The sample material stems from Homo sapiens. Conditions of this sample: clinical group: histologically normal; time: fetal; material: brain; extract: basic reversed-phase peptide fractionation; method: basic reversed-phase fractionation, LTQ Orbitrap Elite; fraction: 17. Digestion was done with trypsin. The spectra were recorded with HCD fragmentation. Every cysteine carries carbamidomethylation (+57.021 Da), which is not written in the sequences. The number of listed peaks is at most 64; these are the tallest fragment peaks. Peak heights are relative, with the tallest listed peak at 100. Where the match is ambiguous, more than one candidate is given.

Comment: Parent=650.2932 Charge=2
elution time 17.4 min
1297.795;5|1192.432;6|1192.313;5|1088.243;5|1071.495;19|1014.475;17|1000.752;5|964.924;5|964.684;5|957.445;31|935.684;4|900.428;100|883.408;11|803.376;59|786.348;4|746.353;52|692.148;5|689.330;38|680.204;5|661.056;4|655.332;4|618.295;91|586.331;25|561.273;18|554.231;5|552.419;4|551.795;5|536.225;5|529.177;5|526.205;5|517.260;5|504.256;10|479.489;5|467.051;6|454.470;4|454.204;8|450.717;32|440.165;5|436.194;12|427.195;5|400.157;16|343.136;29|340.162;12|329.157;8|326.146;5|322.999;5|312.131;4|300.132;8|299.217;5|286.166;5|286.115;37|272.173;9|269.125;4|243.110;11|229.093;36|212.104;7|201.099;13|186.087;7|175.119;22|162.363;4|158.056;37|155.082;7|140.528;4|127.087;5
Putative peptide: (carb)-GGAGGGPGGAGGGSGQR
Estimated confidence: high
Chemical formula: C48H78N22O21
Precursor mass error: +0.5 ppm
Matched intensity: 78%
Bond coverage: 12 of 16
Protein match: Phosphofurin acidic cluster sorting protein 1 (PACS1, Q6VY07)
Position in protein: 5-21
Species: Homo sapiens
Measured neutral mass: 1298.572 Da
Stretches of unproven order: G1-G2, G13-Q16
What each peak is:
y1: 175.119
y5: 504.256
y6: 561.273
y7: 618.295
y8: 689.330
y9: 746.353
y10: 803.376
y11: 900.428
y11++: 450.717
y12: 957.445
y13: 1014.475
y14: 1071.495
b2: 158.056
b3: 229.093
b4: 286.115
b5: 343.136
b6: 400.157
b8: 554.231
y10-NH3: 786.348
y11-NH3: 883.408
b8-H2O: 536.225
a3: 201.099
int GP-CO: 127.087
int GP: 155.082
int GQ: 186.087
int GGP: 212.104
int GAGG: 243.110
int GGGP: 269.125
int PGGAG: 340.162